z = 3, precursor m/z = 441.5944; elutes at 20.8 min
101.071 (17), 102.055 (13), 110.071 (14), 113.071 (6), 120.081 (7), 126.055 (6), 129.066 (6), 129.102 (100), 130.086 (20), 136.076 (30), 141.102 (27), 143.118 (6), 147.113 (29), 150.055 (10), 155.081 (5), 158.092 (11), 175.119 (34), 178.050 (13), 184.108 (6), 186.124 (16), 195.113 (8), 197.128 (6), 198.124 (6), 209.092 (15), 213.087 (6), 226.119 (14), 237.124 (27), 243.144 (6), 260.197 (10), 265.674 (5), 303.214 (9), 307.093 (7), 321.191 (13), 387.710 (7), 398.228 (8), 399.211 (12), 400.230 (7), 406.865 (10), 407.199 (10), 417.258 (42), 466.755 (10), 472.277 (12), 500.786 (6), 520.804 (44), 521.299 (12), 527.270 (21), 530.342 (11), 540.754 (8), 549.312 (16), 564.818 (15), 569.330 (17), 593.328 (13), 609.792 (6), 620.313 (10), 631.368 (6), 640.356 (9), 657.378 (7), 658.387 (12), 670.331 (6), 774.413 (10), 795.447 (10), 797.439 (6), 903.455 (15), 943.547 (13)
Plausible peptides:
1. [+57.0215]-KPPPSKEELLK	toss-up
2. K[+57.0215]PPPSKEELLK	toss-up
From protein: Eukaryotic translation initiation factor 4 gamma 2 (Eif4g2, Q62448); Position in protein: 535-545; Taxon: Mus musculus; Precursor neutral mass: 1321.761 Da
Peak identities for the first candidate:
imm(E): 102.055
y1-H2O: 129.102
y1-NH3: 130.086
y1: 147.113
b1: 186.124
y2: 260.197
y8²⁺: 472.277
y9²⁺: 520.804
y10²⁺: 569.330
y5: 631.368
y8: 943.547

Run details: The sample comes from Mus musculus. Sample details: material: keratinocytes; genotype: Cre-inducible TurboID-MAP3K1 transgenic. Proteolysis was carried out with trypsin. The peptide ions were fragmented by HCD; the mass spectrometer was Orbitrap Eclipse.